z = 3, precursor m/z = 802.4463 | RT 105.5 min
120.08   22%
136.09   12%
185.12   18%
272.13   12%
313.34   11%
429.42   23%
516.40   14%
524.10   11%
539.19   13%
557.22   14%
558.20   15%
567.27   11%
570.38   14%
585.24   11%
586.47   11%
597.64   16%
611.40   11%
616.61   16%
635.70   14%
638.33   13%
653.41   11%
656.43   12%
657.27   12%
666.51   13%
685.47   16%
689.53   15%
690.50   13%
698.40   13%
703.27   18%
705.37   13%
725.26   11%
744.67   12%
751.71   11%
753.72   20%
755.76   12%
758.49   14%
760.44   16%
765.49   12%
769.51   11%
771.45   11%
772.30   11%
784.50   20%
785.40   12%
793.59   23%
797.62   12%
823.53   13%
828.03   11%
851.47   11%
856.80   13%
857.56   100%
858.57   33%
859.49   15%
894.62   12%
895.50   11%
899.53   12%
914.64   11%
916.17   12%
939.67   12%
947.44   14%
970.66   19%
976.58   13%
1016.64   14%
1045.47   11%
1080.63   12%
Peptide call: LALSLSPAPC[Carbamidomethyl]LAQLLPGASVSSPR 90%
Mods: carbamidomethylation on C10; Calculated mass: 2404.3148 Da; Precursor mass error: +0.9 ppm; Backbone bonds with an ion: 9 of 23; Protein match: Uncharacterized protein (TGME49_272155, S8GJ81); Position in protein: 3172-3195; Taxon: Toxoplasma gondii; Neutral mass: 2404.317 Da; Stretches of unproven order: L1-A2, L3-S6, P7-A8, P9-C10, L11-L14, A18-S22, P23-R24
Assigned peaks:
185.12: b2
272.13: y2
429.42: y9++ or y4-NH3
585.24: b6
685.47: y7-H2O
698.40: y14++
703.27: y7
753.72: b8
760.44: y8
823.53: b16++
857.56: y9
858.57: y9 iso1
970.66: y10

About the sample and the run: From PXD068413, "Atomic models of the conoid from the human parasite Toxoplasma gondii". The sample was sourced from Toxoplasma gondii. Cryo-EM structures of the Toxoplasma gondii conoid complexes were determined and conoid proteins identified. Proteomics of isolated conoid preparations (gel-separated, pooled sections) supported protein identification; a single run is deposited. Digestion: trypsin. Data were collected on Orbitrap Eclipse. Fragment tolerance: 0.5 m/z.